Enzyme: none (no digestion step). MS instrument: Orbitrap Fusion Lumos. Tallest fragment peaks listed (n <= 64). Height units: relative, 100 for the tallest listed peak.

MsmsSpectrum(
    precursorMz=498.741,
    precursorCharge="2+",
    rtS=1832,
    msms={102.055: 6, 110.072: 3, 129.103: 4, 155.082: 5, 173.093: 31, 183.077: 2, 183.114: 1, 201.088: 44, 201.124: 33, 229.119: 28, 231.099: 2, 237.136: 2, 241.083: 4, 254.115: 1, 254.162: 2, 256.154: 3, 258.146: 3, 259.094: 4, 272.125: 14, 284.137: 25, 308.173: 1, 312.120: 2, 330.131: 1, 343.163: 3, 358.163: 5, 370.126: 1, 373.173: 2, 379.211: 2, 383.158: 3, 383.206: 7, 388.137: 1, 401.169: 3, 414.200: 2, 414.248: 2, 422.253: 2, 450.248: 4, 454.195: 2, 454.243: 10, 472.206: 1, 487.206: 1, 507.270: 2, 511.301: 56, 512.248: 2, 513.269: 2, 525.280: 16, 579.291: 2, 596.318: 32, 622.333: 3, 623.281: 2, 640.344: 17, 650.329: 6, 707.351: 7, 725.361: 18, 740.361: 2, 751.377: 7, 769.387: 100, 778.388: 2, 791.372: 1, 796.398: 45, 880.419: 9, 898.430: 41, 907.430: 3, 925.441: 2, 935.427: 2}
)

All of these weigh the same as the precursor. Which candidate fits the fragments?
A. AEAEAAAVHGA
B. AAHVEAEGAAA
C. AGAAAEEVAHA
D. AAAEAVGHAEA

Candidate A.

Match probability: 99%
Ion assignments:
- immonium E, 102.06
- immonium H, 110.07
- a2+, 173.09
- b2-H2O+, 183.08
- b2+, 201.09
- internal VH, 237.14
- b3-H2O+, 254.12
- b3+, 272.13
- y3+, 284.14
- internal AVH, 308.17
- internal EAE-H2O, 312.12
- internal EAE, 330.13
- internal AEAA, 343.16
- a4+, 373.17
- internal AAVH, 379.21
- b4-H2O+, 383.16
- y4+, 383.21
- b4+, 401.17
- b5-H2O+, 454.20
- y5+, 454.24
- b5+, 472.21
- y6+, 525.28
- y7+, 596.32
- y8-H2O+, 707.35
- y8+, 725.36
- y9-H2O+, 778.39
- y9+, 796.40
- b10+, 907.43
- y10+, 925.44
Apparently also in the isolation window: VEEEPRPAA/2 at m/z 499.25, with b2+ 229.12, y3+ 258.15, b3+ 358.16, y4+ 414.25, b4+ 487.21, y5+ 511.30, y6+ 640.34, b6+ 740.36, y7+ 769.39, y8+ 898.43